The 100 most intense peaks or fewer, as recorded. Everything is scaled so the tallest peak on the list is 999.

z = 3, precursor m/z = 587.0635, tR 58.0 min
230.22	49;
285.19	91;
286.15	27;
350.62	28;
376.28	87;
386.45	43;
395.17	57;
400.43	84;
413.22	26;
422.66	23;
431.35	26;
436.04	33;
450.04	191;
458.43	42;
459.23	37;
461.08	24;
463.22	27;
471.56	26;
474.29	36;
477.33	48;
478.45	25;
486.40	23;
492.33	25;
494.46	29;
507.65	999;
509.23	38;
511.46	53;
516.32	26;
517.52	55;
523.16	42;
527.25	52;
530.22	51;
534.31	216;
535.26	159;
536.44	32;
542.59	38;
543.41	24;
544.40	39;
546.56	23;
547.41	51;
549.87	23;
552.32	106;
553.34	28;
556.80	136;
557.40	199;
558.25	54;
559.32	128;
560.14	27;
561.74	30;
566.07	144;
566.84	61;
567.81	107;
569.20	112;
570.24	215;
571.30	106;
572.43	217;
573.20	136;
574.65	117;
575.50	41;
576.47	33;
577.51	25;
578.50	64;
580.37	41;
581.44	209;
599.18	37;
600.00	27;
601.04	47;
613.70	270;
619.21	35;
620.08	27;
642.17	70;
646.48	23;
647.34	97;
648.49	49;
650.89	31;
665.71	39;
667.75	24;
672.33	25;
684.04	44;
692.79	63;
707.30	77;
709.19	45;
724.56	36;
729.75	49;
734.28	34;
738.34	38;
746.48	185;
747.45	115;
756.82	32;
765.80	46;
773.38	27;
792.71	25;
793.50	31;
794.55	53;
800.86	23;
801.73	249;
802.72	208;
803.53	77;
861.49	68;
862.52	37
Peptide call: [+229.1629]-LK[+229.1629]VVDVIGTK[+229.1629]
Assignment confidence: 99%
Close rivals: n/a
Elemental formula: C73[13C]12H150N15[15N]3O20
Precursor error: +5.6 ppm
Bonds covered: 7 of 9
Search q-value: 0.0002
Protein: cAMP-dependent protein kinase type II-beta regulatory subunit (Prkar2b, P31324)
Protein's organism: Mus musculus
Stretches of unproven order: L1-V3
Fragment annotation: 376.28 -> y1 | 400.43 -> b3 2+ | 450.04 -> b4 2+ | 477.33 -> y2 | 507.65 -> b5 2+ | 534.31 -> y3 | 556.80 -> b6 2+ | 613.70 -> b7 2+ | 647.34 -> y4 | 648.49 -> y4 13C | 746.48 -> y5 | 747.45 -> y5 13C | 861.49 -> y6 | 862.52 -> y6 13C

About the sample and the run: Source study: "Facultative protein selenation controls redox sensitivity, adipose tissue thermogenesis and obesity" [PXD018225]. The sample was sourced from Mus musculus. The proteins had been digested by trypsin. Spectra were acquired by CID fragmentation; the instrument was LTQ Orbitrap Velos. Fragments were measured at unit resolution, so match them within 0.5 m/z.